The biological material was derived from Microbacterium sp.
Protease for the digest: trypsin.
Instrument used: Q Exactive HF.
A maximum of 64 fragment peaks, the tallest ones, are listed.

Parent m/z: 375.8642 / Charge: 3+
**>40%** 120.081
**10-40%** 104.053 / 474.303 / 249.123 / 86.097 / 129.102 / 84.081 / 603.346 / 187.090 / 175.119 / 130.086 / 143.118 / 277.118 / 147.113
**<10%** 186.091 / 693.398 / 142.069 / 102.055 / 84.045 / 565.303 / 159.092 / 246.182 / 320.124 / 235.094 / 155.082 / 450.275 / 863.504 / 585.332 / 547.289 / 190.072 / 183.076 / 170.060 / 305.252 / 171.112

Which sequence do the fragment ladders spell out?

The neutral mass is 1124.571 Da for the 3+ precursor at m/z 375.8642.

The y series goes from the C-terminus, and its starting value is water plus a proton (19.018):
y1 147.113: +128.095 = K
y2 246.182: +99.069 = V
y4 450.275: +204.093 = perhaps F + G (order unknown)
y5 565.303: +115.028 = D
y6 693.398: +128.095 = K
y8 863.504: +170.106 = perhaps A + V, or G + L/I (order unknown)
The last y ion falls 262.07 short of MH+, which corresponds to perhaps D + M(+15.99), or M + M (order unknown)

What the steps support is [gap 262.07][gap 170.106]KD[gap 204.093]VK; they leave the rest open.

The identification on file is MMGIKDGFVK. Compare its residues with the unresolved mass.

The gap of 262.07 is MM, calculated 262.081.
The gap of 170.106 is GI, calculated 170.106.
The gap of 204.093 is GF, calculated 204.090.
The whole peptide comes to 1124.572 Da, against 1124.571 measured.

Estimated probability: 99%
Marked peaks:
ion	m/z
immonium K-17	84.081
immonium L/I	86.097
immonium M	104.053
immonium F	120.081
y1-18	129.102
y1-17	130.086
int GI-28	143.118
y1	147.113
int GI	171.112
a2	235.094
y2	246.182
int DGF	320.124
y4	450.275
y5-18	547.289
y5	565.303
y6	693.398
y8	863.504